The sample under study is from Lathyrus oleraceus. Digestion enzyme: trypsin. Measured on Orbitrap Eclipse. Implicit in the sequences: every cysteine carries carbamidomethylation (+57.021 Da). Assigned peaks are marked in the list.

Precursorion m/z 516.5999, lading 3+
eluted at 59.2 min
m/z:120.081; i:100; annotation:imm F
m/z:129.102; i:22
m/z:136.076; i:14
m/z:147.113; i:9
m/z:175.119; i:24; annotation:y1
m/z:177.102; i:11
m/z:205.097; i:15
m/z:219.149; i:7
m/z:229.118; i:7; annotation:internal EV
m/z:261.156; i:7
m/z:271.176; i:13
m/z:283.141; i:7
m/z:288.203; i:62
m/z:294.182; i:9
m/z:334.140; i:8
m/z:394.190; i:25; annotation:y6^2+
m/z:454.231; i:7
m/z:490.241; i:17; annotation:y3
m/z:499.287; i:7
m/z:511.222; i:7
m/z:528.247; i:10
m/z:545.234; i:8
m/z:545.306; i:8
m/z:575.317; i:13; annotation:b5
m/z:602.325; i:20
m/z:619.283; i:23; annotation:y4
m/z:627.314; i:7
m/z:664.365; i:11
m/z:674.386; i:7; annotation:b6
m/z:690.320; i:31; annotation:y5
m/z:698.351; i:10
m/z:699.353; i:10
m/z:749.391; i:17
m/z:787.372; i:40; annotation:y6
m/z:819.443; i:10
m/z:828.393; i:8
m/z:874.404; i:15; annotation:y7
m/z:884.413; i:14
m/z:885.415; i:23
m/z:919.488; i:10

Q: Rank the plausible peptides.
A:
- FKAEVVSPAEWER | 0.99

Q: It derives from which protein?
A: Protein LOW PSII ACCUMULATION 1 (KIW84_030999, A0A9D5B016, Pisum sativum), residues 379 to 391.

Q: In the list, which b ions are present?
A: b5 and b6.